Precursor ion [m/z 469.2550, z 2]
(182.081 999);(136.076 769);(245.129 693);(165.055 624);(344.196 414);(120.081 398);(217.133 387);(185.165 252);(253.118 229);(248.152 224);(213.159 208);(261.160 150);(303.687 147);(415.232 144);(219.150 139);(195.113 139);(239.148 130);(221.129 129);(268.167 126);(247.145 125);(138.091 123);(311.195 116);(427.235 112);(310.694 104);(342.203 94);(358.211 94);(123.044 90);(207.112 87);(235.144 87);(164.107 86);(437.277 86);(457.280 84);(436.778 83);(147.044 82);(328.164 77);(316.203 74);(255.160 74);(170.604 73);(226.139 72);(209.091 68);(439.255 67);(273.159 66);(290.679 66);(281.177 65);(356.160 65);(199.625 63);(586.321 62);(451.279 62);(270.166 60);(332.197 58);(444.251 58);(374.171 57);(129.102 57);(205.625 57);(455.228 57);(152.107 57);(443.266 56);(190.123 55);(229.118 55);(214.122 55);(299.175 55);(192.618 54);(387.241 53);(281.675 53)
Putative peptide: IVEPFVAY (prob. 0.98)
Precursor mass error: -0.2 ppm
Intensity explained: 39%
Cleavages seen: 6 of 7
Peptide ends: one end was not made by the enzyme
Peak annotations: 182.081 (y1), 253.118 (y2), 213.159 (b2), 342.203 (b3), 439.255 (b4), 586.321 (b5), 185.165 (a2), 344.196 (internal-PFV), 356.160 (internal-EPF-H2O), 374.171 (internal-EPF), 415.232 (internal-PFVA), 120.081 (imm. F), 136.076 (imm. Y)

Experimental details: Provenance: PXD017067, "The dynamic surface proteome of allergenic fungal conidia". The study profiles surface-exposed and secreted proteins of allergenic fungal conidia by trypsin shaving, comparing the Aspergillus fumigatus surface proteome across growth temperatures and germination stages, and extends the comparison to Alternaria alternata, Penicillium rubens and Cladosporium herbarum. Live conidia washed in ammonium bicarbonate, shaved with trypsin for 5 min, filtered and dried; secreted proteins purified by C4 SPE and digested. Nano-RSLC C18 reversed-phase, Q Exactive Plus/HF, positive mode, Top10 DDA with HCD. Recorded for this sample: organism: Alternaria alternata; material: resting conidia. Digestion: trypsin.